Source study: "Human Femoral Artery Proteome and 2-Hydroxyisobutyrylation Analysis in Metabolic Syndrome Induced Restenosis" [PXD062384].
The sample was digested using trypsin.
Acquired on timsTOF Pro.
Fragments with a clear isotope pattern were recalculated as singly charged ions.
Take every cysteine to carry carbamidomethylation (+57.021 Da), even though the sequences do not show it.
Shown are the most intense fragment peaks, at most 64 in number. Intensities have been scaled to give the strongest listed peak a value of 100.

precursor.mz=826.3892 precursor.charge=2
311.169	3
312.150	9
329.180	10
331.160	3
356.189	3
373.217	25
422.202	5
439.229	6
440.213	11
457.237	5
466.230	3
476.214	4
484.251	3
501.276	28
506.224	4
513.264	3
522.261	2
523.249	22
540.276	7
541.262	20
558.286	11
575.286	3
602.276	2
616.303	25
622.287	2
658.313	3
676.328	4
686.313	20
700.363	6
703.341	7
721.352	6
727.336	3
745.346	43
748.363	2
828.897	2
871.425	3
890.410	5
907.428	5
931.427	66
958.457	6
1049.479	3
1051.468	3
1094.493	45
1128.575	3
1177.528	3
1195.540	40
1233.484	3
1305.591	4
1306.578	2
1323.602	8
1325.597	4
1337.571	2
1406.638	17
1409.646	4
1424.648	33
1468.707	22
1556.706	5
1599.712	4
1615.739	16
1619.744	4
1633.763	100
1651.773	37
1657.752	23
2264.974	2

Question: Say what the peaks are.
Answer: b3-H2O = 311.169 | b3-NH3 = 312.150 | b3 = 329.180 | internal-TQT = 331.160 | y3-NH3 = 356.189 | y3 = 373.217 | b4-H2O = 439.229 | b4-NH3 = 440.213 | b4 = 457.237 | y4-NH3 = 484.251 | y4 = 501.276 | b5-H2O = 540.276 | b5-NH3 = 541.262 | b5 = 558.286 | y5 = 616.303 | b6-H2O = 703.341 | b6 = 721.352 | y6-H2O = 727.336 | y6 = 745.346 | b7-NH3 = 890.410 | b7 = 907.428 | y7 = 931.427 | y8 = 1094.493 | y9-H2O = 1177.528 | y9 = 1195.540 | y10-H2O = 1305.591 | y10-NH3 = 1306.578 | y10 = 1323.602 | y11-H2O = 1406.638 | y11 = 1424.648 | prec = 1651.773

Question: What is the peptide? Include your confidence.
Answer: QVTQTYWEDQPTR (confidence 99%)

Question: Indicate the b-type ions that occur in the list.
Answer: b3, b4, b5, b6 and b7.